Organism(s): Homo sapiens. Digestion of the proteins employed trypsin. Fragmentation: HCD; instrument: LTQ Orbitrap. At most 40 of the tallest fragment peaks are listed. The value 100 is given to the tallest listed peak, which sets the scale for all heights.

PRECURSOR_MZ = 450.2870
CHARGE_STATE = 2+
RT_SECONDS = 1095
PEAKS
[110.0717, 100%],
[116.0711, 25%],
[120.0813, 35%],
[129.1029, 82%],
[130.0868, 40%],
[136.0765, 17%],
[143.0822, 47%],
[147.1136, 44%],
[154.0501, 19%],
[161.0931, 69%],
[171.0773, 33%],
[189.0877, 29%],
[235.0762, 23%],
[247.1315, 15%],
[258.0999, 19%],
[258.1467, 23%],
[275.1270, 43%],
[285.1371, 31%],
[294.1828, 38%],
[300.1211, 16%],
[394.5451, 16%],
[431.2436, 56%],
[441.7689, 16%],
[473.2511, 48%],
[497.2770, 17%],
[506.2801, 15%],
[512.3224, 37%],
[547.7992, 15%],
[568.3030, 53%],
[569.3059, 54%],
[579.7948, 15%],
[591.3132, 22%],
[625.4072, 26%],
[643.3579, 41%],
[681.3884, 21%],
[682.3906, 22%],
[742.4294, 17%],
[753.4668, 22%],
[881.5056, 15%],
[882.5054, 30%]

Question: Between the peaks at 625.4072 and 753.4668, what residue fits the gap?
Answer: It works out to 128.0596, which fits glutamine (Q) (residue mass 128.0586).

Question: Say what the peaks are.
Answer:
  129.10 y1-H2O
  130.09 y1-NH3
  147.11 y1
  258.15 y2-NH3
  441.77 p-NH3++
  512.32 b4
  625.41 b5
  753.47 b6

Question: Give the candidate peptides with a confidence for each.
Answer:
1. RLLELQK: 0.85